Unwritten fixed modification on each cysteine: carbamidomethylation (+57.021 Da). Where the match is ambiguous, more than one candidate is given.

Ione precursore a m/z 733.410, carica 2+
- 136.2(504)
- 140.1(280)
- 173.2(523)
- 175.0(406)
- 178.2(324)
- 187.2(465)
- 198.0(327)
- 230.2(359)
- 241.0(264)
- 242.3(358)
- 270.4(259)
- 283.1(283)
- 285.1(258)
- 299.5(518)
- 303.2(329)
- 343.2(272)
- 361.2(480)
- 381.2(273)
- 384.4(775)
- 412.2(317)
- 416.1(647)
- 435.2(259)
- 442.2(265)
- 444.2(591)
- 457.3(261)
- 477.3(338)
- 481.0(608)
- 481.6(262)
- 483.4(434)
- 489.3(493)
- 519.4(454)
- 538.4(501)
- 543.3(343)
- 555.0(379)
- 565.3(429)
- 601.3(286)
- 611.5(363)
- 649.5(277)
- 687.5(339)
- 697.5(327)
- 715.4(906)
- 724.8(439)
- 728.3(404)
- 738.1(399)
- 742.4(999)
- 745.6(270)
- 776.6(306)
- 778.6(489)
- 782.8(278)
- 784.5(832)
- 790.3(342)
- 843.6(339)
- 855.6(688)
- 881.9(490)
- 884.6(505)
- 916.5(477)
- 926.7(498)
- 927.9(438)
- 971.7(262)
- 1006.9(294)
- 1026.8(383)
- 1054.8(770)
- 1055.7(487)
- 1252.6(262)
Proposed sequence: LGAGLQALGLQPGDR
Probability correct: 99%
Intensity explained: 24%
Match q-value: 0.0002
Protein: Medium-chain fatty acid--CoA ligase (DR_2507, Q9RRI3)
Protein positions: 87-101
Species: Deinococcus radiodurans
Order not shown by the fragments: L1-A3, G9-Q11, P12-D14
Labelled peaks:
742.4	y7+
1054.8	y10+
855.6	y8+
444.2	y4+
299.5	b4+
926.7	y9+
1055.7	y10+ isotope
724.8	precursor-H2O++
175.0	y1+
611.5	b7+
242.3	b3+
412.2	b5+

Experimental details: Digestion protease: trypsin. The experiment used HCD for fragmentation. Low-resolution MS/MS; allow 0.5 m/z on fragment masses.